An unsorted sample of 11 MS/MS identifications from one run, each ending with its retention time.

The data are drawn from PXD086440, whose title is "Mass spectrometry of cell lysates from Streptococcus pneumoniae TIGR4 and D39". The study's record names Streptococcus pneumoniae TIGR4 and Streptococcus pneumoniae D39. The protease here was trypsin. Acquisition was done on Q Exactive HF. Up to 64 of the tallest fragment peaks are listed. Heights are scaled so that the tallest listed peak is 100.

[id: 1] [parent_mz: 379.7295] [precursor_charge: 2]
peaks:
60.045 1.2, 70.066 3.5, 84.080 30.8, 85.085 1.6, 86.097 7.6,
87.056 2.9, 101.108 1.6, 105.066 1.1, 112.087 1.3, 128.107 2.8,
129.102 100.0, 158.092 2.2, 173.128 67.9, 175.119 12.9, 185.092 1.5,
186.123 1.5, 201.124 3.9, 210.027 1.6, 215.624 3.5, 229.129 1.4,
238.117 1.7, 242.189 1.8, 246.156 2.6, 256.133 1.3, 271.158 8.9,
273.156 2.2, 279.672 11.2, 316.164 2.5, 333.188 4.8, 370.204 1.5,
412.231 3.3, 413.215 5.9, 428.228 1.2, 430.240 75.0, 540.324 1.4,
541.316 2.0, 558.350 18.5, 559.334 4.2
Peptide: SIKPSAR [98%]
What each peak is: 60.045 = a(1), 70.066 = immonium P, 84.080 = immonium K-NH3, 85.085 = immonium K-NH3 isotope, 86.097 = immonium L/I, 101.108 = immonium K, 112.087 = immonium R-NH3, 158.092 = y(1)-NH3, 173.128 = a(2), 175.119 = y(1), 185.092 = internal PS, 201.124 = b(2), 215.624 = y(4) 2+, 229.129 = y(2)-NH3, 242.189 = internal IK, 246.156 = y(2), 271.158 = y(5)-NH3 2+, 279.672 = y(5) 2+, 316.164 = y(3)-NH3, 333.188 = y(3), 412.231 = y(4)-H2O, 413.215 = y(4)-NH3, 430.240 = y(4), 540.324 = y(5)-H2O, 541.316 = y(5)-NH3
Retention time: 18.9 min

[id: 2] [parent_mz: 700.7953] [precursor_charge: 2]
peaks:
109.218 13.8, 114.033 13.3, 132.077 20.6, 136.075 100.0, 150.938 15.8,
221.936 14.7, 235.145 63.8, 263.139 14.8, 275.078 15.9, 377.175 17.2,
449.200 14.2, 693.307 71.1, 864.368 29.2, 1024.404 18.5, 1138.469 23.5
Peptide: YVNC(cam)GNPFC(cam)NR [99%]
What each peak is: 136.075 = immonium Y, 235.145 = a(2), 263.139 = b(2), 275.078 = internal NC(cam), 377.175 = b(3), 449.200 = y(3), 693.307 = y(5), 864.368 = y(7), 1024.404 = y(8), 1138.469 = y(9)
Retention time: 53.1 min

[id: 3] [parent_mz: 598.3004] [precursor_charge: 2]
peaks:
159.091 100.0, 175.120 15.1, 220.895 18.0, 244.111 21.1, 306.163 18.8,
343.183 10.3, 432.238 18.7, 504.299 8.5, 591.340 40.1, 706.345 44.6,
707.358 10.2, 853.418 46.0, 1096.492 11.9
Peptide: VGWFDSVVMR [99%]
What each peak is: 159.091 = immonium W, 175.120 = y(1), 244.111 = internal GW, 306.163 = y(2), 343.183 = b(3), 504.299 = y(4), 591.340 = y(5), 706.345 = y(6), 853.418 = y(7)
Retention time: 76.6 min

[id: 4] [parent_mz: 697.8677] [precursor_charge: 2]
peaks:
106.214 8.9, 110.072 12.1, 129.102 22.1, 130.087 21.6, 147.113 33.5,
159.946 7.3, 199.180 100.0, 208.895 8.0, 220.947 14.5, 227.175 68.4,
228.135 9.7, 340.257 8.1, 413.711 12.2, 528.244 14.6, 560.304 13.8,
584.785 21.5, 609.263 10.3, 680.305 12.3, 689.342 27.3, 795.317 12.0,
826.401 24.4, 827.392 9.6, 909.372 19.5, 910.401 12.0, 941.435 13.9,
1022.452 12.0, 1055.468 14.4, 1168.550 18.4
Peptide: ILLNDHEGENLK [99%]
What each peak is: 110.072 = immonium H, 129.102 = y(1)-H2O, 130.087 = y(1)-NH3, 147.113 = y(1), 199.180 = a(2), 227.175 = b(2), 228.135 = internal LN, 340.257 = b(3), 413.711 = y(7) 2+, 528.244 = y(9) 2+, 560.304 = y(5), 584.785 = y(10) 2+, 689.342 = y(6), 826.401 = y(7), 941.435 = y(8), 1055.468 = y(9), 1168.550 = y(10)
Retention time: 51.3 min

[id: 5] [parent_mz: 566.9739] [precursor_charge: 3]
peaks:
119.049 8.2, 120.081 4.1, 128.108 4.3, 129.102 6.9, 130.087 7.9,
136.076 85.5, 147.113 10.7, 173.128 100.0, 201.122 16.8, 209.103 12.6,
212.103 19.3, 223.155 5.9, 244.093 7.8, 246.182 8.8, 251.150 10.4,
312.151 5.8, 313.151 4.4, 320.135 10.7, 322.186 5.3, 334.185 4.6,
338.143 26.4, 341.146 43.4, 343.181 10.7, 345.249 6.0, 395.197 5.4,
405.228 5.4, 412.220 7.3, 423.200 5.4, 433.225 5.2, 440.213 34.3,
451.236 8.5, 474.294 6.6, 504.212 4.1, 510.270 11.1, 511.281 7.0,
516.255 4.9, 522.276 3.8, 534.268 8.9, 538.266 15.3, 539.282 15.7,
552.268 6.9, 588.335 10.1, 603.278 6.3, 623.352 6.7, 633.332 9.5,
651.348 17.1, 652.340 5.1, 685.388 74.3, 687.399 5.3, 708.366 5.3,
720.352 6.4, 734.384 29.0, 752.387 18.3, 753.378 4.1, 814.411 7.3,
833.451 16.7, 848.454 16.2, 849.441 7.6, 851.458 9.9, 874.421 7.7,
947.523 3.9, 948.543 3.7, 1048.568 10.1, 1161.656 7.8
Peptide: SLEAHLTVYPNEVVK [99%]
What each peak is: 129.102 = y(1)-H2O, 130.087 = y(1)-NH3, 136.076 = immonium Y, 147.113 = y(1), 173.128 = y(3) 2+, 201.122 = b(2), 209.103 = internal AH, 212.103 = internal PN, 223.155 = internal HL-CO, 244.093 = internal NE, 246.182 = y(2), 251.150 = internal HL, 312.151 = b(3)-H2O, 320.135 = internal EAH-H2O, 322.186 = internal AHL, 338.143 = internal EAH, 341.146 = internal PNE, 345.249 = y(3), 440.213 = internal PNEV, 474.294 = y(4), 504.212 = internal YPNE, 510.270 = a(5), 538.266 = b(5), 539.282 = internal PNEVV, 588.335 = y(5), 623.352 = a(6), 633.332 = b(6)-H2O, 651.348 = b(6), 685.388 = y(6), 734.384 = b(7)-H2O, 752.387 = b(7), 833.451 = b(8)-H2O, 848.454 = y(7), 851.458 = b(8), 947.523 = y(8), 1048.568 = y(9), 1161.656 = y(10)
Retention time: 64.5 min

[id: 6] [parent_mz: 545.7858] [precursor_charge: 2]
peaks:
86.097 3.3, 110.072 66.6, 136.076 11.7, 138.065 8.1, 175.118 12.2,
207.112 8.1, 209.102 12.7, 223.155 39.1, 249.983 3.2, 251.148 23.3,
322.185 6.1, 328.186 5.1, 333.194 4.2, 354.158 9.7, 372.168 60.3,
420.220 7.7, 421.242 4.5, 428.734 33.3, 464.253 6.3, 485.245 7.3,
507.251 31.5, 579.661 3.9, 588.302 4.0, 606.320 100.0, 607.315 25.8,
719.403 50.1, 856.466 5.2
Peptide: YAHIVSSASR [99%]
What each peak is: 86.097 = immonium L/I, 110.072 = immonium H, 136.076 = immonium Y, 175.118 = y(1), 207.112 = a(2), 209.102 = internal AH, 223.155 = internal HI-CO, 251.148 = internal HI, 322.185 = internal AHI, 354.158 = b(3)-H2O, 372.168 = b(3), 420.220 = y(4), 428.734 = y(8) 2+, 464.253 = y(9) 2+, 485.245 = b(4), 507.251 = y(5), 606.320 = y(6), 719.403 = y(7), 856.466 = y(8)
Retention time: 19.3 min

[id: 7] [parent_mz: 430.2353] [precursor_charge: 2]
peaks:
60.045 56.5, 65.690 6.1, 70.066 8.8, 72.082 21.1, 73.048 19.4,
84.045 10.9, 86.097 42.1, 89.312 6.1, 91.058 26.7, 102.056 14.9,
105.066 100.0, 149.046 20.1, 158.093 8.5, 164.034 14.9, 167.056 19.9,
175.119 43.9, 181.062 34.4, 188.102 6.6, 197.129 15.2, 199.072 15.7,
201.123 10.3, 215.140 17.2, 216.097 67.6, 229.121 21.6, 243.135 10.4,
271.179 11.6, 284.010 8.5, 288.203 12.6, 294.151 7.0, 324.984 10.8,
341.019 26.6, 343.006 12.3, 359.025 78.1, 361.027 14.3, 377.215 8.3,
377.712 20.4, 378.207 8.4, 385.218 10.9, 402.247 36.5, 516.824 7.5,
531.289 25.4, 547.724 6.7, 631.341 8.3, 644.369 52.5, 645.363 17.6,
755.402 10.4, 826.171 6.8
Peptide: SQLENLR [99%]
What each peak is: 60.045 = a(1), 84.045 = immonium E-H2O, 86.097 = immonium L/I, 102.056 = immonium E, 158.093 = y(1)-NH3, 175.119 = y(1), 188.102 = a(2), 199.072 = b(2)-NH3, 215.140 = internal LE-CO, 216.097 = b(2), 243.135 = internal LE, 271.179 = y(2)-NH3, 288.203 = y(2), 377.712 = y(6)-H2O 2+, 378.207 = y(6)-NH3 2+, 385.218 = y(3)-NH3, 402.247 = y(3), 531.289 = y(4), 644.369 = y(5), 755.402 = y(6)-NH3
Retention time: 25.9 min

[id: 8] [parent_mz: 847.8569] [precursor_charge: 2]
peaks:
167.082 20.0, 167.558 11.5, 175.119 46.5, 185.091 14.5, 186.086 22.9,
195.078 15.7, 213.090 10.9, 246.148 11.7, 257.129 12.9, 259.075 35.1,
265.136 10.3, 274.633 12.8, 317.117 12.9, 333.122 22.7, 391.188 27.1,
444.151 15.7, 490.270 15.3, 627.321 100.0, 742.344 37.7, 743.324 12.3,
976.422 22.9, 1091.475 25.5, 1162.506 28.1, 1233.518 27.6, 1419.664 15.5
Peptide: EM(ox)GQAADAYDHVTDR [99%]
What each peak is: 175.119 = y(1), 186.086 = internal GQ, 259.075 = b(2)-H2O, 333.122 = internal M(ox)GQ, 391.188 = y(3), 444.151 = b(4)-H2O, 490.270 = y(4), 627.321 = y(5), 742.344 = y(6), 1091.475 = y(9), 1162.506 = y(10)
Retention time: 51.0 min

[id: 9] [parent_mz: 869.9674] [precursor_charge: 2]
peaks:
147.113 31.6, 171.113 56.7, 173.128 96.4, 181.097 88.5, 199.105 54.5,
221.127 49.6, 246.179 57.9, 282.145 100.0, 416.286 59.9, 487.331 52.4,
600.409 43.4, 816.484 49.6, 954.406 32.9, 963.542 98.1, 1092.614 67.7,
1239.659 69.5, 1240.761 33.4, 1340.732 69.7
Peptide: TVPTTFEFTDIAGIVK [99%]
What each peak is: 147.113 = y(1), 171.113 = internal GI, 173.128 = a(2), 246.179 = y(2), 416.286 = y(4), 487.331 = y(5), 600.409 = y(6), 816.484 = y(8), 963.542 = y(9), 1092.614 = y(10), 1239.659 = y(11), 1340.732 = y(12)
Retention time: 83.9 min

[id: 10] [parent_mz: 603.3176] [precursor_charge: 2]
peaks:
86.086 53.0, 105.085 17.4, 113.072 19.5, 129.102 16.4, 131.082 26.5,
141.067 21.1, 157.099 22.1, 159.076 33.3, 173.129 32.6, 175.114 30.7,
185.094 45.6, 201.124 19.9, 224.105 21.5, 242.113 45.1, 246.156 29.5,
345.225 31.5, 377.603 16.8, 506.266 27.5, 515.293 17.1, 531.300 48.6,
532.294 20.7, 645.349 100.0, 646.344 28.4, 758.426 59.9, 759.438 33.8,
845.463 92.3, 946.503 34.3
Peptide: GTTTSLNWVAR [99%]
What each peak is: 131.082 = a(2), 141.067 = b(2)-H2O, 159.076 = b(2), 173.129 = internal SL-CO, 201.124 = internal SL, 242.113 = b(3)-H2O, 246.156 = y(2), 345.225 = y(3), 531.300 = y(4), 645.349 = y(5), 758.426 = y(6), 845.463 = y(7), 946.503 = y(8)
Retention time: 58.7 min

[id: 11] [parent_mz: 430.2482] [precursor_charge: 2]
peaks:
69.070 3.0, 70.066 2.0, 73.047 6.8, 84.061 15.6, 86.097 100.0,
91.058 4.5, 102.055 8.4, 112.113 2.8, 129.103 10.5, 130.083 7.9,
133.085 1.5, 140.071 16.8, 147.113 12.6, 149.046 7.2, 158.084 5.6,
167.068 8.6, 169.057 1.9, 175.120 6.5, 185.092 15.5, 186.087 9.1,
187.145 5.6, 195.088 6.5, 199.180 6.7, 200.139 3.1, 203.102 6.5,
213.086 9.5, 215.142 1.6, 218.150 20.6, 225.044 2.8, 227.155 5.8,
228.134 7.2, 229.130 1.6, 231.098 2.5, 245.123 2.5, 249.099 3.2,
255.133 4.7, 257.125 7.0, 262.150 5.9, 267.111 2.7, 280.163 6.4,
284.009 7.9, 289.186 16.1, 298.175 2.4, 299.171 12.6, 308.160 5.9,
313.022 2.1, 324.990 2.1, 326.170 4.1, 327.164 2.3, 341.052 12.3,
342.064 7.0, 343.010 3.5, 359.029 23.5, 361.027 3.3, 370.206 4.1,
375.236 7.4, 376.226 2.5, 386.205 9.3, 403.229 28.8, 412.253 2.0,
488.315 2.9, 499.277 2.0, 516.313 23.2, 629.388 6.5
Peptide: ETILNAAK [99%]
What each peak is: 86.097 = immonium L/I, 102.055 = a(1), 129.103 = y(1)-H2O, 147.113 = y(1), 186.087 = internal NA, 200.139 = y(2)-H2O, 203.102 = a(2), 213.086 = b(2)-H2O, 218.150 = y(2), 228.134 = internal LN, 231.098 = b(2), 257.125 = internal NAA, 289.186 = y(3), 299.171 = internal LNA, 326.170 = b(3)-H2O, 370.206 = internal LNAA, 386.205 = y(4)-NH3, 403.229 = y(4), 412.253 = internal ILNA, 516.313 = y(5)
Retention time: 38.5 min